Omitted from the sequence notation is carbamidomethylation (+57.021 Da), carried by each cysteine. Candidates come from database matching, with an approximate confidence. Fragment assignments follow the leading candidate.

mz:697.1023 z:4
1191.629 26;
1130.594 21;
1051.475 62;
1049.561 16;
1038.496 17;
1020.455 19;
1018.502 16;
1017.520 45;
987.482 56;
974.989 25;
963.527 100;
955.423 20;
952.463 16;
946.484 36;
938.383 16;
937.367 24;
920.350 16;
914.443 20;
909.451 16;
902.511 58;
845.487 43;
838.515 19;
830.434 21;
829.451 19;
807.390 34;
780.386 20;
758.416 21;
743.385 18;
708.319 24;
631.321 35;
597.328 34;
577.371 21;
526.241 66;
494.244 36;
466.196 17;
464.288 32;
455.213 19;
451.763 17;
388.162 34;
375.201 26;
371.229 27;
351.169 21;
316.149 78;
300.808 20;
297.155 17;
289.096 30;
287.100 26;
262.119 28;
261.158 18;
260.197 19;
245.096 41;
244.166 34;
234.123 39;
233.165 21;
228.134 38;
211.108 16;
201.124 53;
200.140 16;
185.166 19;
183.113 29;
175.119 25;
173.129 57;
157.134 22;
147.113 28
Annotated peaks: 147.113 = y1, 260.197 = y2, 371.229 = b3, 464.288 = y4, 577.371 = y5, 597.328 = b5, 780.386 = y15^2, 1038.496 = y21^2
Matches: {"KIEPELDGSSAVTSHDSSTN[Ammonia-loss]GLIGFIK": "very weak, 30%", "anything else": "moderate, 70%"}
Observed mass: 2784.380 Da

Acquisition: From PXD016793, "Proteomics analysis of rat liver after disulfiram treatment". The sample was obtained from Rattus norvegicus. Experimental condition: strain: Sprague-Dawley; material: liver; treatment: disulfiram; dose: 100 mg/kg body weight; medium: standard diet; time: 12 weeks. Cleavage enzyme: trypsin. MS2 spectra: HCD, acquired on Q Exactive.